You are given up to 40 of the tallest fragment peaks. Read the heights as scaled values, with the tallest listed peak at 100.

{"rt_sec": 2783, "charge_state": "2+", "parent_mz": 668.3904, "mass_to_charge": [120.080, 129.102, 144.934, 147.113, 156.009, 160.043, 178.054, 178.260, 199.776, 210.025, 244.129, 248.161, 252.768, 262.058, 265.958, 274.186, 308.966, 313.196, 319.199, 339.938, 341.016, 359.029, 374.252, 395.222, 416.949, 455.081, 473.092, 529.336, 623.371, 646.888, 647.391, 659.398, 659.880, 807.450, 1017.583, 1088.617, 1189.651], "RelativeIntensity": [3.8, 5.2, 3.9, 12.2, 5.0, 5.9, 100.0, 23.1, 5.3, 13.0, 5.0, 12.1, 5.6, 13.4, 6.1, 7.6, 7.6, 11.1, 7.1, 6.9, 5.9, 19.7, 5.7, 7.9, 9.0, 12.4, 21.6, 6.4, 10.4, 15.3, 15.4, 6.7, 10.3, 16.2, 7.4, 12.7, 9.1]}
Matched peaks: 147.113 y1 +K, 248.161 y2 +T, 319.199 y3 +A, 529.336 y5 +PL, 313.196 b2 +(+43.01)-LR, 623.371 b5 +PVN, 807.450 b7 +PS, 1017.583 b9 +PL, 1088.617 b10 +A, 395.222 b7-18^2+, 129.102 a1, 659.880 precursor-17^2+
Best match: (+43.01)-LRPVNPSPLATK
Posterior probability: 65%
Precursor neutral mass: 1334.766 Da

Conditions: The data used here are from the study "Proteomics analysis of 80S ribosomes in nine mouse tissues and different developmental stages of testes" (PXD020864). The biological source of the sample is Mus musculus. Recorded for this sample: material: testis; time: 4 weeks postnatal; extract: 80S ribosome (monosome) proteins. enzyme=trypsin. Data were collected with HCD fragmentation on Orbitrap Fusion Lumos.